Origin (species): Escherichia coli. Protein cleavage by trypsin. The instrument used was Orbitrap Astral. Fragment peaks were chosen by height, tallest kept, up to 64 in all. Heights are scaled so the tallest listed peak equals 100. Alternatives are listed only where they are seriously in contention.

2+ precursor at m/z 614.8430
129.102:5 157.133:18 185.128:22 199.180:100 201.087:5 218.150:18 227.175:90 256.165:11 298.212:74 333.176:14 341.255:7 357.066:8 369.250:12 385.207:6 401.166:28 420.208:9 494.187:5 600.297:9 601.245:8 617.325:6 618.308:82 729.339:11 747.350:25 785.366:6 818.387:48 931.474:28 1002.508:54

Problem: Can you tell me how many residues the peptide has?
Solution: Length: 12 residues.

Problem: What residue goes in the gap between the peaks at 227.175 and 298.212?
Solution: Here the gap is 71.037, a match for alanine (A) with its residue mass of 71.037.

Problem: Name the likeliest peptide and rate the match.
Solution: {"LLALAEPTSN[Deamidated]AK": "secure"}

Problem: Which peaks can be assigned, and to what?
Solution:
y1-H2O: 129.102
internal LA-CO: 157.133
internal LA: 185.128
a2: 199.180
internal AE: 201.087
y2: 218.150
b2: 227.175
internal ALA: 256.165
b3: 298.212
y3: 333.176
internal LALA: 369.250
internal ALAE: 385.207
internal PTSN[Deamidated]: 401.166
y4: 420.208
y6-H2O: 600.297
y6: 618.308
y7-H2O: 729.339
y7: 747.350
y8: 818.387
y9: 931.474
y10: 1002.508

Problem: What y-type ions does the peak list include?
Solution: y2, y3, y4, y6, y7, y8, y9 and y10.

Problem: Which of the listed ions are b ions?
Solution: b2 and b3.